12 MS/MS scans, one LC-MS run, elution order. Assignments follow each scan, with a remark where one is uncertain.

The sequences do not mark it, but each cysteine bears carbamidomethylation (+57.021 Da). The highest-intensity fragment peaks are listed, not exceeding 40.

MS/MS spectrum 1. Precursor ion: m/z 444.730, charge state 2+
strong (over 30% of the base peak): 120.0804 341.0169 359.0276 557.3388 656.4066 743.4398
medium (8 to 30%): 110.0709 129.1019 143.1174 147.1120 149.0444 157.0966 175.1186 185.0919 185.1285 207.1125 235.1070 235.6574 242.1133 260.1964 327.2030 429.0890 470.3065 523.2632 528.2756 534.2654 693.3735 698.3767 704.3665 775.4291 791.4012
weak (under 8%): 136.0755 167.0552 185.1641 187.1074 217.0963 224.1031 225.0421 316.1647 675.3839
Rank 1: PSGIPDFR (confident)
PTMs: none | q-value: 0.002 | Observed mass: 887.445 Da | Specificity: one end was not made by the enzyme
Peak labels:
immonium F 120.0804
a2 157.0966
y1 175.1186
b2 185.0919
b3-H2O 224.1031
b3 242.1133
y4 534.2654
y6 704.3665
y7 791.4012

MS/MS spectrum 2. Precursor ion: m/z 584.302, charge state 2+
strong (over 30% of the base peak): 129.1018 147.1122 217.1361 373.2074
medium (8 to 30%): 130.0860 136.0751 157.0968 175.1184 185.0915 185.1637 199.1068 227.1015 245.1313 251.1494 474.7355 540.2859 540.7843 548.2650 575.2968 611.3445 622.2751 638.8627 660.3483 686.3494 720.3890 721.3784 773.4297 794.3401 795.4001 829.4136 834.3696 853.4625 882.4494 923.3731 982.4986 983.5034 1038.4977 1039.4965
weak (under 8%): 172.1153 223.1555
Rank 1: KTW[Dioxidation]FSIPEK (fairly confident)
PTMs: dioxidation on W3 | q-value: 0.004 | Protein: Dihydrofolate reductase (DHFR, Q2MH30) | Observed mass: 1166.589 Da
Peak labels:
y1-H2O 129.1018
y1-NH3 130.0860
y1 147.1122
y3 373.2074
p-H2O++ 575.2968
y6 720.3890
b6 795.4001
y8 1039.4965

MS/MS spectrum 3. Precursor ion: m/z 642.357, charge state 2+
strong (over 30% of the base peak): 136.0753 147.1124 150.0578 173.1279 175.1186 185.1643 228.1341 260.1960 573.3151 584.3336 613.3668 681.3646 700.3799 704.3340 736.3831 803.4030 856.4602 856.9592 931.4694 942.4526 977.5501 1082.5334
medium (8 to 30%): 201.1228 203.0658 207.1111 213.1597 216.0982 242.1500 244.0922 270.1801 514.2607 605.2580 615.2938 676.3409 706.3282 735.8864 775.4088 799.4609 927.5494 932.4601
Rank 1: GGEIKVPDVELK (fairly confident)
PTMs: none | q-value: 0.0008 | Observed mass: 1282.699 Da | Specificity: one end was not made by the enzyme
Peak labels:
y1 147.1124
a3 216.0982
b3 244.0922
y2 260.1960
b6 584.3336
y6 700.3799
y7 799.4609
y8 927.5494

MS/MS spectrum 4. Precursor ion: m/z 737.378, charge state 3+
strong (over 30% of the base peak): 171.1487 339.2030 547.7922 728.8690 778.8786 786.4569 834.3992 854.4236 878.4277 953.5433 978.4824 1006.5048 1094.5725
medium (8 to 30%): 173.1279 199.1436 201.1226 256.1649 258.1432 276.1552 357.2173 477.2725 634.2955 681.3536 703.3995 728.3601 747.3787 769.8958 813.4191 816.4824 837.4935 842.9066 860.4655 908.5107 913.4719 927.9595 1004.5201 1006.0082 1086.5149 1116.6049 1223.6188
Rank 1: VVGESLSPALHLQ[Deamidated]LEESTGSR (leaning)
Observed mass: 2209.112 Da
Peak labels:
a2 171.1487
b2 199.1436
b3 256.1649
y14++ 769.8958
y15++ 813.4191
y8 878.4277
y17++ 913.4719
b10 953.5433
y19++ 1006.5048

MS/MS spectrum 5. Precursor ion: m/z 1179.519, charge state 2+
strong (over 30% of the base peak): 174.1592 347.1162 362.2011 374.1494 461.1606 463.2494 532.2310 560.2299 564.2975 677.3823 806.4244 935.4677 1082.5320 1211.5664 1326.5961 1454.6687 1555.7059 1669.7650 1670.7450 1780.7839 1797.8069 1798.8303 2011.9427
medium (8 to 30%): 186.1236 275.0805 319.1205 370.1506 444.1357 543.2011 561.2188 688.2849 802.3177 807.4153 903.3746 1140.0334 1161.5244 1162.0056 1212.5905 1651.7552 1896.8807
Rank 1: WCNVQNTQDEFEELTTSQK at M+1 (confident)
PTMs: only the fixed ones | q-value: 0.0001 | Protein: Deoxycytidine kinase (Dck, G3I4C0) | Observed mass: 2357.023 Da (M+1 peak)
Peak labels:
int. CN 275.0805
a2 319.1205
b2 347.1162
y3 362.2011
int. CNV 374.1494
b3-NH3 444.1357
b3 461.1606
y4 463.2494
a4 532.2310
b4-NH3 543.2011
b4 560.2299
y5 564.2975
y6 677.3823
b5 688.2849
b6 802.3177
y7 806.4244
b7 903.3746
y8 935.4677
y9 1082.5320
y10 1211.5664
y11 1326.5961
y12 1454.6687
y13 1555.7059
y14-H2O 1651.7552
y14 1669.7650
y15-NH3 1780.7839
y15 1797.8069
y16 1896.8807

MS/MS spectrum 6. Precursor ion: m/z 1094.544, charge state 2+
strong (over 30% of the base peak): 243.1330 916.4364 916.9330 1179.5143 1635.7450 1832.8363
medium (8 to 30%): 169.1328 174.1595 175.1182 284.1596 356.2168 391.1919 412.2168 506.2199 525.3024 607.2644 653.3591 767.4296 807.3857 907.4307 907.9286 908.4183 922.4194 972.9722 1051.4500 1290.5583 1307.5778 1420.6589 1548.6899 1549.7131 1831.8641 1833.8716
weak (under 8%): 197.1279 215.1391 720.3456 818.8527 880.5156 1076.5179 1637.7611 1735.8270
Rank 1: LEIPVSQLQQEDSLTDSER at M+1 (confident)
PTMs: none | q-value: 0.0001 | Observed mass: 2187.073 Da (M+1 peak)
Peak labels:
int. PV-CO 169.1328
y1 175.1182
int. PV 197.1279
a2 215.1391
b2 243.1330
int. PVS 284.1596
b3 356.2168
y3 391.1919
int. PVSQ 412.2168
y4 506.2199
int. PVSQL 525.3024
y5 607.2644
int. PVSQLQ 653.3591
y6 720.3456
b7 767.4296
y7 807.3857
b8 880.5156
y16-H2O++ 907.4307
y16-NH3++ 907.9286
y16++ 916.4364
y16++ isotope 916.9330
y8 922.4194
y17++ 972.9722
y9 1051.4500
y10 1179.5143
y11-NH3 1290.5583
y11 1307.5778
y12 1420.6589
y13 1548.6899
y14 1635.7450
y16 1831.8641

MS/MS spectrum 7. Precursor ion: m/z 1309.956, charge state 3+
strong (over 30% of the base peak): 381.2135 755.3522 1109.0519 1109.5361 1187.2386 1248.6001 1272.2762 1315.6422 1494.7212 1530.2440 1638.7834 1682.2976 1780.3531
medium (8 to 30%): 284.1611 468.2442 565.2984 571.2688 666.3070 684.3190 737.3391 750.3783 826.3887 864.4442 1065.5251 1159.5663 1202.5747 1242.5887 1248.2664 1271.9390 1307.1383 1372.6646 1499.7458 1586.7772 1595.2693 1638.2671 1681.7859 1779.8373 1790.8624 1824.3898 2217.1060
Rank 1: unidentified
Observed mass: 3926.846 Da

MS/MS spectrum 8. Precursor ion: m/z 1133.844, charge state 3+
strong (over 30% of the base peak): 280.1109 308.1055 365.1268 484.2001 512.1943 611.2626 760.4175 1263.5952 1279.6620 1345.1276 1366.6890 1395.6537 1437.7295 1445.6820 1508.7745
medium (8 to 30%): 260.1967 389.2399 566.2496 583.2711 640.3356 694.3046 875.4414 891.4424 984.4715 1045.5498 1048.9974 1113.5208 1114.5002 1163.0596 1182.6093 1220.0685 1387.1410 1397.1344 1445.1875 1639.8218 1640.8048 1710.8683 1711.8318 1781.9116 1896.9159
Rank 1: none found
Observed mass: 3398.510 Da

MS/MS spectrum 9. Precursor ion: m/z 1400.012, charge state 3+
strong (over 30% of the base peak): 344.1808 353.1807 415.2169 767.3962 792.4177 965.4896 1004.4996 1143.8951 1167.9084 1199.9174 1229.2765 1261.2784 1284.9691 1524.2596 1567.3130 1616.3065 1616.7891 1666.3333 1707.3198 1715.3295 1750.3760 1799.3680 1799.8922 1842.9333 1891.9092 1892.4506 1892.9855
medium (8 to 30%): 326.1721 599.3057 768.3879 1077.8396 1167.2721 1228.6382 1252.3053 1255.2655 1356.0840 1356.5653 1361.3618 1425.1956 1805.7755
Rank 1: unknown
Observed mass: 4197.014 Da

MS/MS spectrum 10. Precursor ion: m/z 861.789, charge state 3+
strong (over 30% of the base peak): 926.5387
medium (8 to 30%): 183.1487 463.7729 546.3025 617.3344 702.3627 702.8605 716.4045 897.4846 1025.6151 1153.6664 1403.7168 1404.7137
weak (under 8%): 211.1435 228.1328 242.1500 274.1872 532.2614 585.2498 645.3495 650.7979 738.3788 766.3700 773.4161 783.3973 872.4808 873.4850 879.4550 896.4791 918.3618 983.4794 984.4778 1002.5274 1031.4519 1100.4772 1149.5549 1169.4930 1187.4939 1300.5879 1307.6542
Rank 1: unidentified
Observed mass: 2582.345 Da

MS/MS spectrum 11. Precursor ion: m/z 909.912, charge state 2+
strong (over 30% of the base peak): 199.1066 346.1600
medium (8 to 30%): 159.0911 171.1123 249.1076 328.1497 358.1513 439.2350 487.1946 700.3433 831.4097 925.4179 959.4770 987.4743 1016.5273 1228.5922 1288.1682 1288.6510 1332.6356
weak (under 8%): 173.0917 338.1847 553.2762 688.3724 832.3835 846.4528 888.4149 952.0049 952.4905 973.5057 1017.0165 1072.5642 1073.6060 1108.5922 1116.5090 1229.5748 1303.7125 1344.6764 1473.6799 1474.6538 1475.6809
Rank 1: NGWEPPMLNFMGVPTE (fairly confident)
PTMs: none | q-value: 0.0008 | Observed mass: 1817.809 Da | Specificity: one end was not made by the enzyme
Peak labels:
immonium W 159.0911
int. PT-CO 171.1123
int. PT 199.1066
y2 249.1076
y3-H2O 328.1497
y3 346.1600
b3 358.1513
int. PPML 439.2350
b4 487.1946
b8 925.4179
y12 1332.6356
b13 1473.6799

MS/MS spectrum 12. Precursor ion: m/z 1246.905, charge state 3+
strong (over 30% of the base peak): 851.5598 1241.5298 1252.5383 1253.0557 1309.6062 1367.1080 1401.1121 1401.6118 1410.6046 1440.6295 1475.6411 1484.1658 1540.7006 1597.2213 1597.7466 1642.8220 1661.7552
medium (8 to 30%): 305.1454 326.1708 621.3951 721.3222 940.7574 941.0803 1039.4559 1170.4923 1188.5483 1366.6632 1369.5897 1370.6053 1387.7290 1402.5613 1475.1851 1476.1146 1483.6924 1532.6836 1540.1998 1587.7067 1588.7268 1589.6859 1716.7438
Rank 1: DVLGMQHEEMAQAFEEWNKTELDSFLIEITAN (fairly confident)
PTMs: none | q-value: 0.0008 | Observed mass: 3737.693 Da | Specificity: one end was not made by the enzyme
Peak labels:
y3 305.1454
b9 1039.4559
b10 1170.4923
b11 1241.5298
b21++ 1252.5383
b12 1369.5897
b24-H2O++ 1401.1121
b24-NH3++ 1401.6118
b13 1440.6295
b26++ 1540.1998
b26++ isotope 1540.7006
b14 1587.7067
b15 1716.7438

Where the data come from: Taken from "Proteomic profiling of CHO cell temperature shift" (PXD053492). Sample source (organism): Cricetulus griseus. Sample details: strain: CHO-K1 (monoclonal antibody producing); material: cells; medium: SFM-II; treatment: temperature shift to 31 °C. Digestion of the proteins employed trypsin. Fragmentation was carried out by HCD, with Orbitrap Eclipse as the instrument.